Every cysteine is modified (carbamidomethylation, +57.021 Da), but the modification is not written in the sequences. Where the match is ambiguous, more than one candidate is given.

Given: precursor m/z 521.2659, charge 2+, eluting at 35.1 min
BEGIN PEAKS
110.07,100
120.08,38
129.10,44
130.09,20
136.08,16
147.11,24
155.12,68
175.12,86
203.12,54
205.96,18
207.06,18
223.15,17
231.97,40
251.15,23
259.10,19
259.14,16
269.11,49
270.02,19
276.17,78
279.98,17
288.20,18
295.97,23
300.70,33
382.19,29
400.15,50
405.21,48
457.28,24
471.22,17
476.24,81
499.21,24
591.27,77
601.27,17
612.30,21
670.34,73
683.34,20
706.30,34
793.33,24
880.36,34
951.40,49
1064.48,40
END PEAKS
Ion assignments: 175.12 y1, 670.34 y6, 259.10 b4, 110.07 H immonium
Rank 1: SGGGLGGMLHR
Probability: 70%
Could also be: something unlisted (30%)
Measured neutral mass: 1040.517 Da

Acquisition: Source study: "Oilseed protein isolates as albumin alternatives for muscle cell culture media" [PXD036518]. Sample details: organism: Brassica napus; material: rapeseed protein isolate; extract: alkaline extraction, acid precipitation, soluble at pH 7.2, ultrafiltration 3 kDa. Digestion: trypsin. Instrument and fragmentation method: Orbitrap Exploris 480, HCD.